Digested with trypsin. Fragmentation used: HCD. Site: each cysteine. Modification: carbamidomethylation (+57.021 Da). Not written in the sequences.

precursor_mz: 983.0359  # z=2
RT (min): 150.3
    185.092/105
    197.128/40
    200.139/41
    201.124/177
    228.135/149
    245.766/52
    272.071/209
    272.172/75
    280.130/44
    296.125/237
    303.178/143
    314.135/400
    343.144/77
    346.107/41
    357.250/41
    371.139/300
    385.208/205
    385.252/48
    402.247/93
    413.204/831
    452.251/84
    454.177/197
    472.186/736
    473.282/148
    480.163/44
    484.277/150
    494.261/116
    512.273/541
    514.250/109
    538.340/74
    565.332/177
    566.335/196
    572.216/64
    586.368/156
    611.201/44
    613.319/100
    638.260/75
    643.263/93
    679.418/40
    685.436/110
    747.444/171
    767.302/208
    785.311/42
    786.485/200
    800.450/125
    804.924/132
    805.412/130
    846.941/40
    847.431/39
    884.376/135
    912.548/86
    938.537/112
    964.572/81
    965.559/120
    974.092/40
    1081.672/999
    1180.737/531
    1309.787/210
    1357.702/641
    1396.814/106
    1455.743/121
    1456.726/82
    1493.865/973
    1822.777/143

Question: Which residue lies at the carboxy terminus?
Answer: Arginine, symbol R.

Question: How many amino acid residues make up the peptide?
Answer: It contains 18 residues.

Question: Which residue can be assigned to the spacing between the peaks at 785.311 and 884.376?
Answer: Observed 99.065, residue mass 99.068, matched to valine (V).

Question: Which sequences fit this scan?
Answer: (-17.03)-QCVTPSEVVPVTVLAVQR - near certain

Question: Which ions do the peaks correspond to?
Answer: 185.092 (int PS), 197.128 (int VP), 200.139 (int VQ-CO), 201.124 (int VT), 228.135 (int VQ), 272.071 (b2), 296.125 (int PSE-H2O), 303.178 (y2), 314.135 (int PSE), 343.144 (a3), 371.139 (b3), 385.208 (int VTPS), 402.247 (y3), 413.204 (int PSEV), 454.177 (b4-H2O), 472.186 (b4), 473.282 (y4), 512.273 (int PSEVV), 586.368 (y5), 638.260 (b6-H2O), 685.436 (y6), 747.444 (y14(2+)), 767.302 (b7-H2O), 785.311 (b7), 786.485 (y7), 884.376 (b8), 1081.672 (y10), 1180.737 (y11), 1309.787 (y12), 1396.814 (y13), 1493.865 (y14)

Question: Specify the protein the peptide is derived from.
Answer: RPA-related protein RADX (RADX, Q6NSI4), residues 59 to 76.